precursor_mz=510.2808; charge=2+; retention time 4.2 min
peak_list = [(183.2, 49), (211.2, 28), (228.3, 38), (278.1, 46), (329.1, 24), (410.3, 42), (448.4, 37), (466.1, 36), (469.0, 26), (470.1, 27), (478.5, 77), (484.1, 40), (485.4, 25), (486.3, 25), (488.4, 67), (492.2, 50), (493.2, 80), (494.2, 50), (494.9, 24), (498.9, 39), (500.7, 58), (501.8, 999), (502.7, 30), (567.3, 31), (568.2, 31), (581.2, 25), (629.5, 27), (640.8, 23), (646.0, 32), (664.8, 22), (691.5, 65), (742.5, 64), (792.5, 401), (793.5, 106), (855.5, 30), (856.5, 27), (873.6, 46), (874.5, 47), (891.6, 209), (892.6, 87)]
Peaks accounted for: 448.4 [y4], 691.5 [y6], 792.5 [y7], 891.6 [y8], 228.3 [b2], 629.5 [b6], 742.5 [b7], 874.5 [y8-17], 211.2 [b2-17], 855.5 [b8-18], 793.5 [y7 M+1], 892.6 [y8 M+1]
Candidate peptides:
#1 KVTNEGLMK 0.99
Theoretical neutral mass: 1018.5481 Da | Precursor error: -1.0 ppm | Bond coverage: 6 of 8 | Protein match: G domain-containing protein (Tb09.211.3900, Q38DB9) | Taxon: Trypanosoma brucei | Neutral mass: 1018.547 Da | Residues the ladder does not order: N4-E5, M8-K9

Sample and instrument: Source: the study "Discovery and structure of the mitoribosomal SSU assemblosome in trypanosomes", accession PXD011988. Taxonomy: Trypanosoma brucei brucei TREU927. The sample: strain: TREU927; material: affinity-purified mitoribosomal small subunit assembly intermediate. Protease for the digest: trypsin. MS instrument: LTQ Orbitrap Elite. Fragment m/z values are accurate only to about 0.5.